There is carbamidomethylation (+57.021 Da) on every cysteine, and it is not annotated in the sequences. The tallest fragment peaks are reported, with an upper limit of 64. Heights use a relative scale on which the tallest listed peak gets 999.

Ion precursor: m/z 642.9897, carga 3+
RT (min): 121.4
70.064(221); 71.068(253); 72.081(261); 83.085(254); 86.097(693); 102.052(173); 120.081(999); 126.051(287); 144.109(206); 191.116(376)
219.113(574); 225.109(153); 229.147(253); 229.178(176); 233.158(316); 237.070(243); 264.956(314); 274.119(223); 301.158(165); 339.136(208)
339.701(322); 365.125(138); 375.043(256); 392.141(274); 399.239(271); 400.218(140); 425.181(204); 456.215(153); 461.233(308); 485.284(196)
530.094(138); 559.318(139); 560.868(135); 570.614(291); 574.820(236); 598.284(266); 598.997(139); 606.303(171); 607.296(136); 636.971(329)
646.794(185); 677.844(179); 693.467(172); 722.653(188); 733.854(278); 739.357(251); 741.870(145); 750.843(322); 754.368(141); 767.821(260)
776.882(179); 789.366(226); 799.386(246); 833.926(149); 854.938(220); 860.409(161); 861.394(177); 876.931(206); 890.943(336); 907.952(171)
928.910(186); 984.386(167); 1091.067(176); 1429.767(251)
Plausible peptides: not identified
Measured neutral mass: 1925.947 Da

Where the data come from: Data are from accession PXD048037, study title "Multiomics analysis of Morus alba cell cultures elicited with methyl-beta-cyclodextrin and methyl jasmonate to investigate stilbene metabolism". The sample analysed here came from Morus alba. Morus alba cell suspension cultures were elicited with methyl-beta-cyclodextrin plus methyl jasmonate to study stilbene biosynthesis. Elicited and control cultures were sampled over a time course, and label-free proteomics was run at 24, 48 and 72 hours alongside RNA-seq used to reannotate the genome. Conditions of this sample: material: suspension culture cells; extract: total protein, phenol extraction, tryptic digest. The protease used was trypsin. Recorded with CID fragmentation (instrument: 6550 iFunnel Q-TOF LC/MS).